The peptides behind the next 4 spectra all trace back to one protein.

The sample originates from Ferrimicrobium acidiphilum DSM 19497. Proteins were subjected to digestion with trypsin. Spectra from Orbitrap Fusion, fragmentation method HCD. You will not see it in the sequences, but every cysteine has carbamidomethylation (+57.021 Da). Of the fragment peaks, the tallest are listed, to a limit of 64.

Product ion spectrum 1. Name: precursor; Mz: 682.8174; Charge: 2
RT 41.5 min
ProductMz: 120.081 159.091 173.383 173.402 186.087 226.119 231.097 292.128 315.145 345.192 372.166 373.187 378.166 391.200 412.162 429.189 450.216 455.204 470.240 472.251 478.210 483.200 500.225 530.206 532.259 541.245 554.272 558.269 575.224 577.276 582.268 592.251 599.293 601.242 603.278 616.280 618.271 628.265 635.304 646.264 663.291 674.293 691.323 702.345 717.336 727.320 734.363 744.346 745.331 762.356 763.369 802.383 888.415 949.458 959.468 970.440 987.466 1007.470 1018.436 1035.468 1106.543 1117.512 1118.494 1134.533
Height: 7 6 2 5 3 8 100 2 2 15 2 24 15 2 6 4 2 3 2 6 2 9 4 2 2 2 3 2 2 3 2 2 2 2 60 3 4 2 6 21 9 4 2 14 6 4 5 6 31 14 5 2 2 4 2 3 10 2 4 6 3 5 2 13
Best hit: ANWGAYVPGAFPD - 98%
Peak identities: {"231.10": "y2", "378.17": "y3", "603.28": "y6", "702.35": "y7", "186.09": "b2", "372.17": "b3", "429.19": "b4", "500.23": "b5", "663.29": "b6", "762.36": "b7", "987.47": "b10", "1134.53": "b11", "412.16": "b4-NH3", "483.20": "b5-NH3", "646.26": "b6-NH3", "744.35": "b7-H2O", "745.33": "b7-NH3", "970.44": "b10-NH3", "1117.51": "b11-NH3", "734.36": "a7", "959.47": "a10", "1106.54": "a11", "226.12": "internal-PGA", "292.13": "internal-GAY", "315.15": "internal-WGA", "373.19": "internal-PGAF", "391.20": "internal-GAYV", "470.24": "internal-PGAFP", "478.21": "internal-WGAY", "120.08": "immonium F", "159.09": "immonium W"}

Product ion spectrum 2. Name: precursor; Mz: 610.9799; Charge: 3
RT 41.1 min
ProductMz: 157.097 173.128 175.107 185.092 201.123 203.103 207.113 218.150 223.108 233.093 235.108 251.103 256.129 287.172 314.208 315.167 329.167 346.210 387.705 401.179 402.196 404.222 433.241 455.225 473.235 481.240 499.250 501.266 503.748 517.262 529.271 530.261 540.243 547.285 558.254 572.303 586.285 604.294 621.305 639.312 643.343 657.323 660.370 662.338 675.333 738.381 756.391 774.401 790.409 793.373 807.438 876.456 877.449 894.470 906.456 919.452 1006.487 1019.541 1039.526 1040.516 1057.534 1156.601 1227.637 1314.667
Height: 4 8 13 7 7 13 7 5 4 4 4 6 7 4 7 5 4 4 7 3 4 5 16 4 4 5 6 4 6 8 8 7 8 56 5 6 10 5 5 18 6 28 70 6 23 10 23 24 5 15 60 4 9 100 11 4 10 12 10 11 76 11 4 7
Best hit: TTASGVSAVYSFLNSQAK - 99%
Peak identities: {"218.15": "y2", "346.21": "y3", "433.24": "y4", "547.29": "y5", "660.37": "y6", "807.44": "y7", "404.22": "y7^2+", "894.47": "y8", "1057.53": "y9", "529.27": "y9^2+", "1156.60": "y10", "1227.64": "y11", "1314.67": "y12", "203.10": "b2", "517.26": "b6", "604.29": "b7", "675.33": "b8", "774.40": "b9", "201.12": "y2-NH3", "530.26": "y5-NH3", "643.34": "y6-NH3", "790.41": "y7-NH3", "876.46": "y8-H2O", "877.45": "y8-NH3", "1039.53": "y9-H2O", "1040.52": "y9-NH3", "185.09": "b2-H2O", "256.13": "b3-H2O", "499.25": "b6-H2O", "586.29": "b7-H2O", "657.32": "b8-H2O", "756.39": "b9-H2O", "919.45": "b10-H2O", "1006.49": "b11-H2O", "175.11": "a2", "157.10": "internal-GV", "207.11": "internal-SF-CO", "223.11": "internal-YS-CO", "233.09": "internal-YS-H2O", "235.11": "internal-SF", "251.10": "internal-YS", "315.17": "internal-LNS", "401.18": "internal-NSQA"}

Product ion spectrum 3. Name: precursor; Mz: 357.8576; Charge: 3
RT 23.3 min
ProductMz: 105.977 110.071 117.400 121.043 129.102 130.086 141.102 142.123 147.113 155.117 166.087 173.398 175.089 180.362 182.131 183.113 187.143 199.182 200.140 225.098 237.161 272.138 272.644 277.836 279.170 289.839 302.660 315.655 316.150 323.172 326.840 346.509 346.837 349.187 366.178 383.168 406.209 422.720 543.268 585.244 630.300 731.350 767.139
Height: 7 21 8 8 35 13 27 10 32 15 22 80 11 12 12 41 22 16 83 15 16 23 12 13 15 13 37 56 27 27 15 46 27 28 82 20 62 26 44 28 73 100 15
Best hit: NLLTSHGW(+15.99)K - 90%
Peak identities: {"147.11": "y1", "349.19": "y2", "406.21": "y3", "543.27": "y4", "272.14": "y4^2+", "630.30": "y5", "315.66": "y5^2+", "731.35": "y6", "366.18": "y6^2+", "422.72": "y7^2+", "129.10": "y1-H2O", "130.09": "y1-NH3", "200.14": "a2", "225.10": "internal-SH", "383.17": "internal-TSHG", "110.07": "immonium H"}

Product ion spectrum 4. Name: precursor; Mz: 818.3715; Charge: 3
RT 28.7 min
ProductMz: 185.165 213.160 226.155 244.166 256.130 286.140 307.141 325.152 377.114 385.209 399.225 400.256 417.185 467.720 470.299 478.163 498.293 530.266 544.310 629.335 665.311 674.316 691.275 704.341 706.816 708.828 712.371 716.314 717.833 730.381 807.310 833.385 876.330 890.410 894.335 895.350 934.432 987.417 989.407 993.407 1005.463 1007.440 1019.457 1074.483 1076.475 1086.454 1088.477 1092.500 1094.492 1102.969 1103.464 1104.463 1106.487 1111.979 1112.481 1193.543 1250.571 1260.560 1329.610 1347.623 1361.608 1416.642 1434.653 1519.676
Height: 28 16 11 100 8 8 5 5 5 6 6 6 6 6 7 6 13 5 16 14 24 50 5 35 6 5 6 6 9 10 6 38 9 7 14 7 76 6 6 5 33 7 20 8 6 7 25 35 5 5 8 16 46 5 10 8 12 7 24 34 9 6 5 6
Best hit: IVN(+0.98)GIMTCESPGTSATECGSGVPK - 95%
Peak identities: {"244.17": "y2", "400.26": "y4", "544.31": "y6", "704.34": "y7", "833.39": "y8", "934.43": "y9", "467.72": "y9^2+", "1005.46": "y10", "1092.50": "y11", "1193.54": "y12", "1250.57": "y13", "1347.62": "y14", "674.32": "y14^2+", "1434.65": "y15", "717.83": "y15^2+", "213.16": "b2", "385.21": "b4", "498.29": "b5", "629.34": "b6", "730.38": "b7", "890.41": "b8", "1019.46": "b9", "1106.49": "b10", "1260.56": "b12", "1361.61": "b13", "1519.68": "b15", "226.16": "y2-H2O", "1074.48": "y11-H2O", "1329.61": "y14-H2O", "665.31": "y14-H2O^2+", "1416.64": "y15-H2O", "708.83": "y15-H2O^2+", "1111.98": "y22-H2O^2+", "712.37": "b7-H2O", "1088.48": "b10-H2O", "185.17": "a2", "470.30": "a5", "256.13": "internal-PGT", "286.14": "internal-N(+0.98)GI", "377.11": "internal-CES", "478.16": "internal-TCES", "1112.48": "y22-H2O^2+ 13C"}

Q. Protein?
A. Bacterial extracellular solute-binding protein (FEAC_09250, A0A0D8FVB3).

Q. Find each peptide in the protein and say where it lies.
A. ANWGAYVPGAFPD (144-156), TTASGVSAVYSFLNSQAK (217-234), NLLTSHGWK (412-420), IVNGIMTCESPGTSATECGSGVPK (421-444).

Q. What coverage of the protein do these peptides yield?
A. The sequence coverage is 64 of 612 residues, equal to 10%.